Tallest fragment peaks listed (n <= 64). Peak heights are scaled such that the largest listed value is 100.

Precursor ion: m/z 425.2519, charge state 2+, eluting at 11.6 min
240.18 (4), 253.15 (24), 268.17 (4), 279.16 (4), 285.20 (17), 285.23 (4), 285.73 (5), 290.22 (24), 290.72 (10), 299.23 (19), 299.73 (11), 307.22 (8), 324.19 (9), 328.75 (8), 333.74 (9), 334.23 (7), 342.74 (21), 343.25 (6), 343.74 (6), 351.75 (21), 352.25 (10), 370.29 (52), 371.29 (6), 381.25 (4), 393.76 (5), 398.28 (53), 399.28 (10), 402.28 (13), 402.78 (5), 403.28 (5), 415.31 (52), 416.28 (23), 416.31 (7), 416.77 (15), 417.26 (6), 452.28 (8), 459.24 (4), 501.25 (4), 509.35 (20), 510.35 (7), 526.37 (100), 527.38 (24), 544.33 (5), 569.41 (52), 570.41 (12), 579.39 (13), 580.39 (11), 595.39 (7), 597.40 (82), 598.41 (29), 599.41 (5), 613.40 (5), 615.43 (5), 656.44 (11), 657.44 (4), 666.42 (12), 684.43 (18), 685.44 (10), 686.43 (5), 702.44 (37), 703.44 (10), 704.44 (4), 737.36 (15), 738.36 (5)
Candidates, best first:
  RQIKASF - very strong, 99%
Modified residues: none; Chemical formula: C38H64N12O10; Error: +2.8 ppm; Matched intensity: 50%; Backbone bonds with an ion: 5 of 6; Source protein: Carbonic anhydrase 2 (CA2, P00918); Taxon: Homo sapiens; Measured neutral mass: 848.489 Da; Residues the ladder does not order: R1-Q2
Interpreted peaks:
240.18 4 ?
253.15 24 y2
268.17 4 b2-17
279.16 4 ?
285.20 17 b2
285.23 4 ?
285.73 5 ?
290.22 24 ?
290.72 10 ?
299.23 19 ?
299.73 11 ?
307.22 8 ?
324.19 9 y3
328.75 8 ?
333.74 9 ?
334.23 7 ?
342.74 21 ?
343.25 6 ?
343.74 6 ?
351.75 21 ?
352.25 10 ?
370.29 52 a3
371.29 6 ?
381.25 4 b3-17
393.76 5 ?
398.28 53 b3
399.28 10 b3 isotope
402.28 13 ?
402.78 5 ?
403.28 5 ?
415.31 52 ?
416.28 23 ?
416.31 7 ?
416.77 15 ?
417.26 6 ?
452.28 8 y4
459.24 4 ?
501.25 4 ?
509.35 20 b4-17
510.35 7 b4-17 isotope
526.37 100 b4
527.38 24 b4 isotope
544.33 5 ?
569.41 52 ?
570.41 12 ?
579.39 13 b5-18
580.39 11 ?
595.39 7 ?
597.40 82 b5
598.41 29 b5 isotope
599.41 5 ?
613.40 5 ?
615.43 5 ?
656.44 11 a6
657.44 4 ?
666.42 12 b6-18
684.43 18 b6
685.44 10 b6 isotope
686.43 5 ?
702.44 37 ?
703.44 10 ?
704.44 4 ?
737.36 15 ?
738.36 5 ?

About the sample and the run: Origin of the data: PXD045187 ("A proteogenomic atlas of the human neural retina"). The biological source of the sample is Homo sapiens. Retina homogenised, reduced/alkylated, in-solution digestion with trypsin, chymotrypsin or LysC+AspN; Evosep One C18 (30 samples/day), timsTOF Pro 2, positive mode dda-PASEF. Sample details: material: neural retina; clinical group: healthy (no visual impairment). The protein sample was treated with chymotrypsin for digestion. The data come from timsTOF Pro 2. Low-resolution MS/MS; allow 0.5 m/z on fragment masses.